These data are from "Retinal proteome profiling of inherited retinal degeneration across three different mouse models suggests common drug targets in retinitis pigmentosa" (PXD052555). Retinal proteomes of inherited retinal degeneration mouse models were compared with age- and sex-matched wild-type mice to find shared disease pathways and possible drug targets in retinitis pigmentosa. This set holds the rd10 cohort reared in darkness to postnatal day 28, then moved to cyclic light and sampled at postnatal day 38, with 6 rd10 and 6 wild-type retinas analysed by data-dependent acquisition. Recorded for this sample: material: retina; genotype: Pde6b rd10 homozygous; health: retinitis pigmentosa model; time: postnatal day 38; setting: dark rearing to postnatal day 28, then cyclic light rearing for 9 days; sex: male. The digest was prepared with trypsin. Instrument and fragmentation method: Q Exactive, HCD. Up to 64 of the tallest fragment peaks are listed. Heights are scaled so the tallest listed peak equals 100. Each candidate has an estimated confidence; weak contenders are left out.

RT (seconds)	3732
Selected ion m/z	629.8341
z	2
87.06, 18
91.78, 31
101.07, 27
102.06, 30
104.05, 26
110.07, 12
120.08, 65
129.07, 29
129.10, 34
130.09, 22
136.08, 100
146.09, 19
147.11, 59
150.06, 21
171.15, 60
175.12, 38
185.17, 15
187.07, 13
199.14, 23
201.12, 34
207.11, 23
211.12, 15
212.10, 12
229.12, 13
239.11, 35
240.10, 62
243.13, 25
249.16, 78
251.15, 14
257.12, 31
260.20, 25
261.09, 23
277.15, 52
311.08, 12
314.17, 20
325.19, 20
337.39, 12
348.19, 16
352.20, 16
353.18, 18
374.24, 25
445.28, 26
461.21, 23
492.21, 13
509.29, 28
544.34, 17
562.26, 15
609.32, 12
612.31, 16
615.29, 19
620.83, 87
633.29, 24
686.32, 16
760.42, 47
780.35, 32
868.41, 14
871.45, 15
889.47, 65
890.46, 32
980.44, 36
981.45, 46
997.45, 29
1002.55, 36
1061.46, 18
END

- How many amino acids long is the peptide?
  Residue count: 11.

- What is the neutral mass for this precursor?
  1257.654 Da, the result of (m/z minus 1.00728) times 2.

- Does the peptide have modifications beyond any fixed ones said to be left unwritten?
  No, there is none to report.

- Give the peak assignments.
  147.11: y1 | 260.20: y2 | 374.24: y3 | 445.28: y4 | 544.34: y5 | 760.42: y7 | 889.47: y8 | 1002.55: y9 | 257.12: b2 | 129.10: y1-H2O | 130.09: y1-NH3 | 871.45: y8-H2O | 239.11: b2-H2O | 240.10: b2-NH3 | 352.20: b3-H2O | 353.18: b3-NH3 | 868.41: b8-NH3 | 981.45: b9-H2O | 101.07: a1 | 620.83: parent-H2O++ | 87.06: imm N | 102.06: imm E

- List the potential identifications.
  QQIESEVANLK - 0.99